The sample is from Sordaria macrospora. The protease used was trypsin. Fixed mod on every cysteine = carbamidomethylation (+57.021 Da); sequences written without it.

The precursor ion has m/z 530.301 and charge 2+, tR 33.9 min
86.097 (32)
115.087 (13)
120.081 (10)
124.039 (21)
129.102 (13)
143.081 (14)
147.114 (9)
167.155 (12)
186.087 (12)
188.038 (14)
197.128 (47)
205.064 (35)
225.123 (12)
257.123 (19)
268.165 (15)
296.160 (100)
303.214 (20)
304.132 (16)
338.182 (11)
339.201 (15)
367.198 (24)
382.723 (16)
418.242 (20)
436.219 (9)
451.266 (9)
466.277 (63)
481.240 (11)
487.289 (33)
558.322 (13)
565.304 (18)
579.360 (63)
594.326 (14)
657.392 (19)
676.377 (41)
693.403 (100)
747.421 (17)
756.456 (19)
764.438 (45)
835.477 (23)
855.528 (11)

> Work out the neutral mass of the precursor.
Using (m/z − 1.00728) × 2, the mass is 1058.587 Da.

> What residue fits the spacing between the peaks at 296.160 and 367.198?
Gap: 71.038 | Match: alanine (A) | Residue mass: 71.037

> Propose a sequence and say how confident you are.
[-17.0265]-QIAANIYRK
Estimated confidence: high, 99%
Lower-ranked matches: none found

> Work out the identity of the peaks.
86.097 immonium L/I | 115.087 internal AA-CO | 129.102 y1-H2O | 143.081 internal AA | 147.114 y1 | 186.087 internal AN | 197.128 a2 | 225.123 b2 | 257.123 internal AAN | 268.165 a3 | 296.160 b3 | 303.214 y2 | 339.201 a4 | 367.198 b4 | 382.723 y6++ | 418.242 y7++ | 466.277 y3 | 481.240 b5 | 579.360 y4 | 594.326 b6 | 676.377 y5-NH3 | 693.403 y5 | 764.438 y6 | 835.477 y7
Probably mixed in: GM[+15.9949]VVVAPGSVK, charge 2, m/z 530.30; its peaks: 205.064 b2 | 304.132 b3 | 487.289 y5 | 558.322 y6 | 657.392 y7 | 756.456 y8 | 855.528 y9